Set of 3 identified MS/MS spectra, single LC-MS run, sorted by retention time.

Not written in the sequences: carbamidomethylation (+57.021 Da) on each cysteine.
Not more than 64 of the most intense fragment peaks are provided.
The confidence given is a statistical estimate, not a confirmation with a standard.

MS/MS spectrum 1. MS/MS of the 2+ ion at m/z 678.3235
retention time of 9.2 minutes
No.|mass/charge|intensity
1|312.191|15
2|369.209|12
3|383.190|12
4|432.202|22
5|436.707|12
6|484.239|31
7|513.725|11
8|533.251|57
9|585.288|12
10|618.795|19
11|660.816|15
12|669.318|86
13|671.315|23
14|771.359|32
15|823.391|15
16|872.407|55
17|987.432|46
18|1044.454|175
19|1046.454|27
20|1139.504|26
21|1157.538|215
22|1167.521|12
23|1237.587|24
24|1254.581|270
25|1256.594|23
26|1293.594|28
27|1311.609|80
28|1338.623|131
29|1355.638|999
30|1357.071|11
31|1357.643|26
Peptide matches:
- TPLGDTTHTCPR [99%]
Mass error: +1.8 ppm
Share of listed intensity explained: 83%
Residues the ladder does not order: T7-H8, C10-R12
Explained peaks: y3 = 432.20; y4 = 533.25; y6 = 771.36; y7 = 872.41; y7^2+ = 436.71; y8 = 987.43; y9 = 1044.45; y10 = 1157.54; y11 = 1254.58; b3 = 312.19; b4 = 369.21; b5 = 484.24; b6 = 585.29; b8 = 823.39; y9-18^2+ = 513.73; y11-18^2+ = 618.80; precursor-18^2+ = 669.32; precursor = 1355.64; internal PLGD = 383.19

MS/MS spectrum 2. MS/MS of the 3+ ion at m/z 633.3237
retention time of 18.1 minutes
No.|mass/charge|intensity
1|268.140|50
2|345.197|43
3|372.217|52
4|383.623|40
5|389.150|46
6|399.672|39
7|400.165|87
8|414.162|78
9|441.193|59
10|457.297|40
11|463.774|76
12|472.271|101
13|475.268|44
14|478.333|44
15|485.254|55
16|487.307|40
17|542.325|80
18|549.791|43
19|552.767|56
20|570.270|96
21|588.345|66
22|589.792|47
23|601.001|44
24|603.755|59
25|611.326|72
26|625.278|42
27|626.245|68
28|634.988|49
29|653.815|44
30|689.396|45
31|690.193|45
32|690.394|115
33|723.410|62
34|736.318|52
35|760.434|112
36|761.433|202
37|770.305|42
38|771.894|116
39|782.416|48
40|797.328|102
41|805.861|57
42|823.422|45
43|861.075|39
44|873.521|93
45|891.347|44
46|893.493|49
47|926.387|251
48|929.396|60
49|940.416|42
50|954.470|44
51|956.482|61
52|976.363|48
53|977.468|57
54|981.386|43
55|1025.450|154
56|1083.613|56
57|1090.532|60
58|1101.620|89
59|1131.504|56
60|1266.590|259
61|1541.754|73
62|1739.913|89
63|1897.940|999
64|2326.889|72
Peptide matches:
- GTHCNQVEVIATLKDGR [99%]
Mass error: +0.9 ppm
Share of listed intensity explained: 22%
Residues the ladder does not order: G1-T2, H3-V7, K14-R17
Explained peaks: y4 = 475.27; y5 = 588.35; y6 = 689.40; y6^2+ = 345.20; y7 = 760.43; y8 = 873.52; y10 = 1101.62; y15 = 1739.91; b7 = 797.33; b8 = 926.39; b9 = 1025.45; y10-18 = 1083.61; a3 = 268.14

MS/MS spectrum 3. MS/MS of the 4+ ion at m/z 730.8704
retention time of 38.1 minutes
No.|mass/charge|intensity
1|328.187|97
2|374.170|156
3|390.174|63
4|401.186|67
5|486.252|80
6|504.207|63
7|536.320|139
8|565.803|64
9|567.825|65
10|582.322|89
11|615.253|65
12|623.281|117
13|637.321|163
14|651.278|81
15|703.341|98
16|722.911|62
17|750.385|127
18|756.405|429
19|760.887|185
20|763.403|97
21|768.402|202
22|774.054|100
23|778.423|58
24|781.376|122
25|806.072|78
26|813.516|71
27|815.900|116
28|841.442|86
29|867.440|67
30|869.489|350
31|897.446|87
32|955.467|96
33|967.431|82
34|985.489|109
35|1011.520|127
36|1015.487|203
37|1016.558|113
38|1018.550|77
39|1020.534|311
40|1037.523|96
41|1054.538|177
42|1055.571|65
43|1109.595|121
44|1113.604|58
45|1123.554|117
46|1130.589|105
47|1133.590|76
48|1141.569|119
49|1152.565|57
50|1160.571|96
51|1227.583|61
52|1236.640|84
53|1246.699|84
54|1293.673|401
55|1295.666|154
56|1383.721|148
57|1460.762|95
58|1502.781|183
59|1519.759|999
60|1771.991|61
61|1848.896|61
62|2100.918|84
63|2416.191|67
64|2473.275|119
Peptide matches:
- EYVLPHFSVSIEPEYNFIGYKNFK [90%]
Mass error: +1.4 ppm
Share of listed intensity explained: 42%
Residues the ladder does not order: E1-L4, P5-E12, P13-E14, G19-Y20, K21-K24
Explained peaks: y4 = 536.32; y6 = 756.41; y7 = 869.49; y8 = 1016.56; y9^2+ = 565.80; y10 = 1293.67; y12 = 1519.76; y20 = 2416.19; y20^3+ = 806.07; y11-17^2+ = 703.34; y13-18^2+ = 815.90; b3-18 = 374.17; b8-18 = 955.47; b9-18 = 1054.54; b10-18 = 1141.57; internal PEYN = 504.21; internal PEYNF = 651.28

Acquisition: The sample was obtained from Homo sapiens. Leaflet tissue homogenised in T-PER with protease inhibitors, acetone precipitation, urea, DTT/iodoacetamide, trypsin digestion, C18 ZipTip desalting; nanoUHPLC C18 (Bruker Fifteen column), timsTOF Pro DDA-PASEF, positive mode. The proteins underwent trypsin digestion.